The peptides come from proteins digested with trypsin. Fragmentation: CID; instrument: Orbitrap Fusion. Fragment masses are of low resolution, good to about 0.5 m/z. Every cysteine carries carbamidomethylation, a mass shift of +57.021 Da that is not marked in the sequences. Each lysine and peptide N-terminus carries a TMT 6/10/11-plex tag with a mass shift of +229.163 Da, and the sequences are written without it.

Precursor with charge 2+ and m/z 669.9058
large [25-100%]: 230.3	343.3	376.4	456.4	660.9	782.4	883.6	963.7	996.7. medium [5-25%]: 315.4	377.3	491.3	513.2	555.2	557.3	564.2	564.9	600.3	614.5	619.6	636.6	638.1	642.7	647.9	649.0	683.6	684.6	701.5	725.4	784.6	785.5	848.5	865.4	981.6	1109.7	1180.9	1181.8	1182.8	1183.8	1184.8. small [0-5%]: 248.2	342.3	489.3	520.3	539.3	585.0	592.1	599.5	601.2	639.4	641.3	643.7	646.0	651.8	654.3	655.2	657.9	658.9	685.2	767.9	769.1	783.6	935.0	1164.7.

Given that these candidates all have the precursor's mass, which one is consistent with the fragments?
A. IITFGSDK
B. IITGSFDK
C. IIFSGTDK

Option B. Count the b and y ions that match: 10 for A, 14 for B and 10 for C.

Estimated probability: 0.99
Fragment ions: y1 at 376.4 | y2 at 491.3 | y3 at 638.1 | y4 at 725.4 | y5 at 782.4 | y6 at 883.6 | y7 at 996.7 | b1 at 343.3 | b2 at 456.4 | b3 at 557.3 | b4 at 614.5 | b5 at 701.5 | b6 at 848.5 | b7 at 963.7 | y6-H2O at 865.4 | b3-H2O at 539.3 | b5-H2O at 683.6 | a1 at 315.4 | prec-H2O++ at 660.9 | y1 13C at 377.3